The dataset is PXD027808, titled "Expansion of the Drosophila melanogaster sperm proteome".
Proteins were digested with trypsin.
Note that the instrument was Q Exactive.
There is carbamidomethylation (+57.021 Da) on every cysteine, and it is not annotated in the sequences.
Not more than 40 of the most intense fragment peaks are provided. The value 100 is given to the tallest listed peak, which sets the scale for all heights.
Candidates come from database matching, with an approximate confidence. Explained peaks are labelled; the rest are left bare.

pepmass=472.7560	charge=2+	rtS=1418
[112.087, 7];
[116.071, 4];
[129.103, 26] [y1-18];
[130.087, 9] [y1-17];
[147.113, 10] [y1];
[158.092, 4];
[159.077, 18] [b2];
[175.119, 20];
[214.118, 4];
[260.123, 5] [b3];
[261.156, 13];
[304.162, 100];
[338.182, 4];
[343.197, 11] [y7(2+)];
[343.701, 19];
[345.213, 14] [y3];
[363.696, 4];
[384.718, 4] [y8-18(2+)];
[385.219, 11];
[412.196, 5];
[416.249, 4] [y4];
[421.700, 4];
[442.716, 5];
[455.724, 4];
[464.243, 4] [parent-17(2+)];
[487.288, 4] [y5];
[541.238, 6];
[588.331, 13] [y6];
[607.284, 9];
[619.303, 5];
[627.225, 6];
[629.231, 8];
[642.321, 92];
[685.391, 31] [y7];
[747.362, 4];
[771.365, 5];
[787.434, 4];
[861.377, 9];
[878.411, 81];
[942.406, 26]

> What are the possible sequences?
SATPTAAPTK
Certainty: 0.99

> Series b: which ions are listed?
b2 and b3.

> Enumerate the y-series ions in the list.
y1, y3, y4, y5, y6 and y7.